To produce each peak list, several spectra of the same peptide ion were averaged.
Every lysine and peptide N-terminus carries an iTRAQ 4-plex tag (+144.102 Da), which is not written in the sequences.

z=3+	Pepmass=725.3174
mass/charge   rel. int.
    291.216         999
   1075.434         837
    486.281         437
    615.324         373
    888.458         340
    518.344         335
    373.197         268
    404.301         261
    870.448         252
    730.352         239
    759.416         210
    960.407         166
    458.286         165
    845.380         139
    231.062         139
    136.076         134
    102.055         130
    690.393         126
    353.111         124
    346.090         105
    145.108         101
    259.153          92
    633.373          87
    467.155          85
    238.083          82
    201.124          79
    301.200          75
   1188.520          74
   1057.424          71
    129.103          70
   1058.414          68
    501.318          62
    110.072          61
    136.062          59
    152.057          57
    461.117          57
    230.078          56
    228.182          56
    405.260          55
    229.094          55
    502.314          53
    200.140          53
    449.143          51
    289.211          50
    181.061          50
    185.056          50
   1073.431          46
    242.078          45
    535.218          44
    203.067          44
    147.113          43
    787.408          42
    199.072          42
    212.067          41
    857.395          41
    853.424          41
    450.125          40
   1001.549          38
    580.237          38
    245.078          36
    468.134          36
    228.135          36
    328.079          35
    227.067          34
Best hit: NNIEDDDDIES(+79.97)GDNIK
ID confidence: confident, 99%
Close rivals: none in contention
Modified residues: phosphorylation on S11
Chemical formula: C79[13C]6H137N22[15N]2O40P
Theoretical neutral mass: 2172.9304 Da
Share of listed intensity explained: 77%
Backbone bonds with an ion: 15 of 15
Residues the ladder does not order: none
Fragment annotation: 102.055 is immonium E; 145.108 is tag ion; 200.140 is internal NI-CO; 203.067 is internal DD-CO; 227.067 is internal ED-H2O; 228.135 is internal NI; 230.078 is internal DN; 231.062 is internal DD; 245.078 is internal ED; 259.153 is b1; 291.216 is y1; 346.090 is internal DDD; 373.197 is b2; 404.301 is y2; 458.286 is a3; 461.117 is internal DDDD; 467.155 is internal IES(+79.97)G; 486.281 is b3; 501.318 is y3-NH3; 518.344 is y3; 615.324 is b4; 633.373 is y4; 690.393 is y5; 730.352 is b5; 759.416 is y6-H3PO4; 845.380 is b6; 857.395 is y6; 888.458 is y7-H3PO4; 960.407 is b7; 1001.549 is y8-H3PO4; 1057.424 is b8-H2O; 1058.414 is b8-NH3; 1075.434 is b8; 1188.520 is b9

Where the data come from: Taxon: Plasmodium falciparum. Method used for fragmentation: HCD.